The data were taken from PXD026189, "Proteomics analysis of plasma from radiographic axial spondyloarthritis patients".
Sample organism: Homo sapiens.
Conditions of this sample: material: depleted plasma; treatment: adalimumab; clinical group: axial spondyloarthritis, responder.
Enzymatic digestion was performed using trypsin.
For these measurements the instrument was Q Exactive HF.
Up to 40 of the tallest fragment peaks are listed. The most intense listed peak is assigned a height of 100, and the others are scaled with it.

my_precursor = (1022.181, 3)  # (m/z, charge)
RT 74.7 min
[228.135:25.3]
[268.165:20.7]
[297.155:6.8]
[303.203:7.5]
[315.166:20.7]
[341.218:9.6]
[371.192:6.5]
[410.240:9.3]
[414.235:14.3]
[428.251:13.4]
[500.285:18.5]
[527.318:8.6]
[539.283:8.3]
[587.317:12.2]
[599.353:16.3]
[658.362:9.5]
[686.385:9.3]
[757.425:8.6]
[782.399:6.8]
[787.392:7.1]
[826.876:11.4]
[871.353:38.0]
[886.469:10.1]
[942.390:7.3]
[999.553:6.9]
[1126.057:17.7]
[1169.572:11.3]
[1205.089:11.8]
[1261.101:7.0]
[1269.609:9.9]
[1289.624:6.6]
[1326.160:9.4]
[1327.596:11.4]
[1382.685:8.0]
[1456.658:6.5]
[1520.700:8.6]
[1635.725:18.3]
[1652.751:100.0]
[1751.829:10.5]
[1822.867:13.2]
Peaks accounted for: y7 = 871.353, y8 = 942.390, y11 = 1327.596, y14 = 1652.751, y14^2 = 826.876, y15 = 1751.829, y16 = 1822.867, y20^2 = 1126.057, y21^2 = 1169.572, y22^2 = 1205.089, y23^2 = 1269.609, y24^2 = 1326.160, b4 = 414.235, b5 = 527.318, y14-NH3 = 1635.725, y23-NH3^2 = 1261.101, b3-H2O = 268.165, int VQ = 228.135, int QAP = 297.155, int SVQ = 315.166, int VQL = 341.218, int QLE = 371.192, int SVQL = 428.251, int PAFLA = 500.285, int PAFLAV = 599.353
Sequence: VSVQLEASPAFLAVPVEKEQAPHC[+57.0215]IC[+57.0215]AN (0.90)
Modified residues: carbamidomethylation on C24 and carbamidomethylation on C26
Calculated monoisotopic mass: 3063.5158 Da
Matched intensity: 78%
Bond coverage: 11 of 27
Protein: Alpha-2-macroglobulin (A2M, P01023)
Protein positions: 824-851
Taxon: Homo sapiens
Observed mass: 3063.521 Da
Residues the ladder does not order: V1-Q4, P9-L12, P15-E17, K18-Q20, P22-N28